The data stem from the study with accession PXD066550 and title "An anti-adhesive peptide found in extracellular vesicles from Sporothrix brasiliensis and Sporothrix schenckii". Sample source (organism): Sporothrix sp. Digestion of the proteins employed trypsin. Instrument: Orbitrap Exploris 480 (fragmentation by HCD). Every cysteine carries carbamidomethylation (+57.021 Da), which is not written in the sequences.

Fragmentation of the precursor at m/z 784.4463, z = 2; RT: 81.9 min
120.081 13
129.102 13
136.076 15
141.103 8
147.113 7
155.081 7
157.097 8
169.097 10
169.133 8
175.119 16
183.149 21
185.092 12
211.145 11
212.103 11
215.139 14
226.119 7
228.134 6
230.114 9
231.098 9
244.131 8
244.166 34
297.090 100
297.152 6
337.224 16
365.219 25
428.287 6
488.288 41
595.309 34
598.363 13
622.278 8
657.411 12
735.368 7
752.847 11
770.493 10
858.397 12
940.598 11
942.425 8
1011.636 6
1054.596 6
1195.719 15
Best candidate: STPSPSAGLIAAVQLR (probable)
Modified residues: none | Elemental formula: C68H118N20O22 | Share of listed intensity explained: 14% | Cleavages seen: 6 of 15 | Protein match: VPS9 domain-containing protein (SEUCBS140593_000019, A0ABP0AJQ9) | Neutral mass: 1566.878 Da | Order taken from the database: S1-S4, P5-S6, G8-L9, A11-L15
Peak labels: 175.119 [y1] | 657.411 [y6] | 770.493 [y7] | 940.598 [y9] | 1011.636 [y10] | 1195.719 [y12] | 598.363 [y12^2+]